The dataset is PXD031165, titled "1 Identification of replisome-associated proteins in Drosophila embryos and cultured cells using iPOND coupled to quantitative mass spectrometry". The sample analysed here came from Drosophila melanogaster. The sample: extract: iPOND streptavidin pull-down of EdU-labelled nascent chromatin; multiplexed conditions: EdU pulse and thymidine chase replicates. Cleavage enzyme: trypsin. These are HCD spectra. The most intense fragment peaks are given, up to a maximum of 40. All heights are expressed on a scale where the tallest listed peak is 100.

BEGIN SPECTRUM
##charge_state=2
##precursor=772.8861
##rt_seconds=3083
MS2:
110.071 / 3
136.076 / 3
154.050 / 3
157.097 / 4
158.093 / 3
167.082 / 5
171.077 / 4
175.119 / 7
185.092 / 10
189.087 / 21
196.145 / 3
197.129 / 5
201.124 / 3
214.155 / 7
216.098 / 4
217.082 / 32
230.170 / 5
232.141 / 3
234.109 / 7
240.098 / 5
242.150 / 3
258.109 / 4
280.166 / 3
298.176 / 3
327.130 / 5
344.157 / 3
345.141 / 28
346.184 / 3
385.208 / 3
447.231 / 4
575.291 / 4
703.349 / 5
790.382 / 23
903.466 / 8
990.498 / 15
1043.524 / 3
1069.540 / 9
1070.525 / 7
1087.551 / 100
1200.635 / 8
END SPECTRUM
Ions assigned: [(175.119, "y1"), (232.141, "y2"), (346.184, "y3"), (447.231, "y4"), (575.291, "y5"), (703.349, "y6"), (790.382, "y7"), (903.466, "y8"), (990.498, "y9"), (1087.551, "y10"), (1200.635, "y11"), (217.082, "b2"), (345.141, "b3"), (158.093, "y1-NH3"), (1069.540, "y10-H2O"), (1070.525, "y10-NH3"), (327.130, "b3-H2O"), (189.087, "a2"), (157.097, "int(PS-CO)"), (167.082, "int(PS-H2O)"), (185.092, "int(PS)"), (201.124, "int(SI)"), (214.155, "int(QL-CO)"), (216.098, "int(SQ)"), (240.098, "int(EQ-H2O)"), (242.150, "int(QL)"), (258.109, "int(EQ)"), (280.166, "int(LPS-H2O)"), (298.176, "int(LPS)"), (344.157, "int(SQQ)"), (385.208, "int(PSIS)")]
Proposed sequence: SEQLPSISQQTNGR, 0.99
PTMs: none
Elemental formula: C62H105N21O25
Mass error: -0.9 ppm
Share of listed intensity explained: 91%
Cleavages seen: 12 of 13
From protein: Large ribosomal subunit protein mL39 (mRpL39, Q9VUJ0)
Protein positions: 228-241
Organism: Drosophila melanogaster